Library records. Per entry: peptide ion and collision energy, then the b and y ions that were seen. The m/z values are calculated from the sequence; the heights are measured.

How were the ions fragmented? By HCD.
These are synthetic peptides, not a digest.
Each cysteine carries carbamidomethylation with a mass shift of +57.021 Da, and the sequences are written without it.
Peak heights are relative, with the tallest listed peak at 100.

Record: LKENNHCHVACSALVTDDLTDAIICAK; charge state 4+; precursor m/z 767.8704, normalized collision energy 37
147.113	35	y1
218.150	28	y2
300.161	20	b5 2+
378.181	100	y3
378.182	100	b9 3+
491.265	73	y4
517.235	18	b8 2+
566.769	20	b9 2+
602.288	21	b10 2+
604.349	47	y5
675.386	44	y6
682.303	24	b11 2+
725.819	25	b12 2+
761.338	92	b13 2+
790.413	47	y7
817.880	87	b14 2+
867.414	31	b15 2+
891.460	51	y8
896.404	9	b7
1032.965	21	b18 2+
1089.507	10	b19 2+
1132.532	9	b9
1234.598	10	y11

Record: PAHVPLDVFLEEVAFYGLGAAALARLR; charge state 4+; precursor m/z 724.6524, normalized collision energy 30
175.119	2	y1
288.203	1	y2
306.156	1	b3
365.698	3	b7 2+
405.224	5	b4
415.232	3	b8 2+
449.783	1	y9 2+
488.766	3	b9 2+
506.325	1	y10 2+
534.835	6	y11 2+
545.308	2	b10 2+
609.830	4	b11 2+
615.361	1	b6
616.367	9	y12 2+
674.351	6	b12 2+
689.901	18	y13 2+
723.885	1	b13 2+
725.420	100	y14 2+
730.388	5	b7
774.954	14	y15 2+
829.457	9	b8
839.475	14	y16 2+
903.997	17	y17 2+
960.539	6	y18 2+
976.525	8	b9
1034.073	2	y19 2+
1089.609	2	b10
1347.694	1	b12

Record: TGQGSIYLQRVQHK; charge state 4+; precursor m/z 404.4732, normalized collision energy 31
147.113	28	y1
159.076	7	b2
284.172	14	y2
287.135	10	b3
334.204	3	y5 2+
344.156	6	b4
357.873	2	y8 3+
398.233	31	y6 2+
412.230	3	y3
431.188	12	b5
454.775	75	y7 2+
486.272	1	y12 3+
511.299	3	y4
536.307	100	y8 2+
544.273	4	b6
592.849	8	y9 2+
664.875	3	y11 2+
795.458	11	y6
908.542	4	y7
1071.606	1	y8

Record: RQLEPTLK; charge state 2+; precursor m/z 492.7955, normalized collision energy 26
147.113	74	y1
260.197	36	y2
264.150	1	b4 2+
285.167	1	b2
312.677	1	b5 2+
361.245	4	y3
363.201	11	b6 2+
398.251	6	b3
458.297	57	y4
527.294	100	b4
587.340	2	y5
624.346	2	b5
700.424	2	y6
725.394	94	b6
828.483	7	y7
838.478	97	b7

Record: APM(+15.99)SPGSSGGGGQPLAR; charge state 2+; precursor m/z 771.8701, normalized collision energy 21
175.119	12	y1
246.156	11	y2
316.133	13	b3
403.165	98	b4
456.293	49	y4
570.791	36	y13 2+
614.307	23	y14 2+
644.271	17	b7
687.825	71	y15 2+
698.394	11	y7
731.303	12	b8
736.352	95	y16 2+
812.437	21	y9
899.469	19	y10
1043.523	11	y12
1087.447	23	b13
1140.576	100	y13
1227.608	37	y14

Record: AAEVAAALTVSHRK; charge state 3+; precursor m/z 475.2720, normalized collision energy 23
143.081	31	b2
147.113	1	y1
264.156	1	y4 2+
272.124	17	b3
303.214	1	y2
313.690	1	y5 2+
364.214	1	y6 2+
371.193	6	b4
420.756	2	y7 2+
440.273	1	y3
442.230	2	b5
456.275	8	y8 2+
491.793	18	y9 2+
513.267	1	b6
527.305	64	y4
527.312	64	y10 2+
576.846	57	y11 2+
584.304	1	b7
626.373	2	y5
639.352	1	b13 2+
641.367	100	y12 2+
676.886	17	y13 2+
727.421	2	y6
840.505	1	y7
911.542	1	y8
982.579	1	y9
1053.616	1	y10

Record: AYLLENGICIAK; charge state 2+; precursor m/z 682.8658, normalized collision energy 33
147.113	44	y1
218.150	62	y2
235.108	100	b2
348.192	43	b3
461.276	7	b4
491.265	33	y4
661.370	11	y6
775.413	34	y7
904.456	53	y8
1017.540	41	y9
1130.624	17	y10